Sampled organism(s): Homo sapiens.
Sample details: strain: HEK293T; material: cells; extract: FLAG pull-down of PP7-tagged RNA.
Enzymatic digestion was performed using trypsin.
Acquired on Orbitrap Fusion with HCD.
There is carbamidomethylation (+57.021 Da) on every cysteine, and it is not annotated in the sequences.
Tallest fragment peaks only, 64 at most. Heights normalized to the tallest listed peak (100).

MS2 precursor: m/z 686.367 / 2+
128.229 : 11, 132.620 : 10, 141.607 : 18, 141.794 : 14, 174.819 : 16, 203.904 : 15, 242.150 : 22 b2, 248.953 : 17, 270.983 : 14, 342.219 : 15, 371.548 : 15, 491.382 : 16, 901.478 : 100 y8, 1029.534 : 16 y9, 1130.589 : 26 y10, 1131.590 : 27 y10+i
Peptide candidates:
  IQTQPGYANTLR(+10) (prob. 0.90)
PTMs: a heavy SILAC label on R12
Matched intensity: 54%
Cleavages seen: 3 of 11
From protein: Solute carrier family 25 member 3 (SLC25A3, Q00325)
Neutral mass: 1370.719 Da
Order not shown by the fragments: I1-Q2, P5-R12